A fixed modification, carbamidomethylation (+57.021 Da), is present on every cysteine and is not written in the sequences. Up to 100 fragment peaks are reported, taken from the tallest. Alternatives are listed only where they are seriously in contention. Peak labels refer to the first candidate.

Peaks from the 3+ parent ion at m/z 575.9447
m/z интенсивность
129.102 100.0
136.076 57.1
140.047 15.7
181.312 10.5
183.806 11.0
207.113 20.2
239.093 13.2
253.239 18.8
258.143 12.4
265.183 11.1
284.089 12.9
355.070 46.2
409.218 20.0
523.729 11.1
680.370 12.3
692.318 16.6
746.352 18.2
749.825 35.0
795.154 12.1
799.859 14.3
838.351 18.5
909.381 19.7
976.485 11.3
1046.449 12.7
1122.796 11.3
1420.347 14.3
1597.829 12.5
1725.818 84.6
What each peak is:
- 838.35: y7
- 909.38: y8 +A
- 1046.45: y9 +H
- 523.73: y9++
- 692.32: y12++ +THV
- 749.83: y13++ +D
- 680.37: b6
- 409.22: b7++ +H
- 129.10: y1-H2O
- 258.14: y2-NH3
- 1725.82: prec
Candidate sequences:
1) KVDTHVHAASCMNQK, probability 90%
Theoretical neutral mass: 1724.8087 Da | Explained intensity: 52% | Bonds covered: 5 of 14 | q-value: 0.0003 | Measured neutral mass: 1724.812 Da | Residues whose order the peaks leave open: K1-V2, T4-V6, A9-K15

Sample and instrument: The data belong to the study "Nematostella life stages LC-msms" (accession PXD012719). Sample species: Nematostella vectensis. Proteolytic enzyme: trypsin. Mass spectrometer used: Q Exactive. Where isotope peaks gave a fragment's charge, it was converted to its singly charged m/z.